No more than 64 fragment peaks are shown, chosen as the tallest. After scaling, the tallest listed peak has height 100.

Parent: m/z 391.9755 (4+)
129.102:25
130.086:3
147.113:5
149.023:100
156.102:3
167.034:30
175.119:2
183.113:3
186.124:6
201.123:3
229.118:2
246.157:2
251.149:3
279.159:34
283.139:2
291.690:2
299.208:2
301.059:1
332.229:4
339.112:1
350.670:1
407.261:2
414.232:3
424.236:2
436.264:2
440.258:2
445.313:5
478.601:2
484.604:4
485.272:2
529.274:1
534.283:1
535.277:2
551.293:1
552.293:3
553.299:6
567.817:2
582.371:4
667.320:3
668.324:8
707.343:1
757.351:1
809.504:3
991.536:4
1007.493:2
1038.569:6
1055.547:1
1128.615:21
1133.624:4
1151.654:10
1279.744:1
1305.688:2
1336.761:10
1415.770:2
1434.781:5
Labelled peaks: y1 at 147.113; y3 at 332.229; y4 at 445.313; y5 at 582.371; y5^2 at 291.690; y7 at 809.504; y9 at 1038.569; y10 at 1151.654; y11 at 1279.744; y12 at 1336.761; y13^3 at 484.604; b2 at 229.118; b4 at 414.232; y1-H2O at 129.102; y1-NH3 at 130.086; y10-NH3^2 at 567.817; y13-NH3 at 1434.781; a2 at 201.123; GKL internal at 299.208; HLGK internal at 436.264
Likeliest peptide: IDGKLNDNLHLGKK
Conf.: 99%
Runners-up: nothing close
PTMs: none
Share of listed intensity explained: 27%
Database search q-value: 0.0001
From protein: Merozoite surface protein 1 (MSP1, Q8I0U8)
Position in protein: 1178-1191
Organism: Plasmodium falciparum

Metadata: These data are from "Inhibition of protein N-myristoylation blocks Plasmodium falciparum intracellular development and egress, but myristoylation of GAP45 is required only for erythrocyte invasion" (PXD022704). The biological material was derived from Plasmodium falciparum 3D7. Sample details: strain: 3D7; material: schizont-stage parasites (saponin-lysed infected erythrocytes); treatment: vehicle (DMSO); time: 11 hours labelling, 34 to 45 hours post-invasion; medium: RPMI 1640 with Albumax II; extract: YnMyr-labelled proteins, neutravidin enriched. Protease: trypsin. Analysis was carried out on Q Exactive.